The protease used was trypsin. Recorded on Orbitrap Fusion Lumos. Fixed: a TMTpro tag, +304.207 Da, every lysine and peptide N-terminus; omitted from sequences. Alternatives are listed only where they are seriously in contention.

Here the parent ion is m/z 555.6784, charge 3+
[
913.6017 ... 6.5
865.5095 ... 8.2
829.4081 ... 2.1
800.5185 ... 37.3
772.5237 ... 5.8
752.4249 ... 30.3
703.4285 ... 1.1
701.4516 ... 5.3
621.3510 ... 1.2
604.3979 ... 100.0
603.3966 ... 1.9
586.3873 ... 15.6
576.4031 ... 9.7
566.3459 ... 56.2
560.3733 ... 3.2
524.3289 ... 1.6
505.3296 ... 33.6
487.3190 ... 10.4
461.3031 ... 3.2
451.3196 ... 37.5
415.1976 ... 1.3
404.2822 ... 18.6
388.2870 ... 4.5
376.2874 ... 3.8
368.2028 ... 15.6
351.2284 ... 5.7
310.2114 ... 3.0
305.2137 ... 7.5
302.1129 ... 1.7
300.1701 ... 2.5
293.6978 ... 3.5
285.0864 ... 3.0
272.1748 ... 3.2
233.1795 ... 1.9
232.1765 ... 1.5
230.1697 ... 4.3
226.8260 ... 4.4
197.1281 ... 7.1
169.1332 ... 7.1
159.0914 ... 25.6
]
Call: VTVPVLWDK
Confidence in the match: confident, 99%
Close rivals: none
Chemical formula: C67[13C]14H131N13[15N]4O19 | Error: -1.5 ppm | Share of listed intensity explained: 91% | Bonds covered: 8 of 8 | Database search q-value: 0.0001 | Order not shown by the fragments: none
Peak annotations: immonium W at 159.0914, internal VP-CO at 169.1332, internal VP at 197.1281, internal LW-CO at 272.1748, internal LW at 300.1701, internal WD at 302.1129, whole tag at 305.2137, internal PVL at 310.2114, y3-NH3++ at 368.2028, a1+ at 376.2874, b1+ at 404.2822, internal LWD at 415.1976, y1+ at 451.3196, b2-H2O+ at 487.3190, b2+ at 505.3296, y2+ at 566.3459, a3+ at 576.4031, b3-H2O+ at 586.3873, b3+ at 604.3979, b4+ at 701.4516, y3+ at 752.4249, a5+ at 772.5237, b5+ at 800.5185, y4+ at 865.5095, b6+ at 913.6017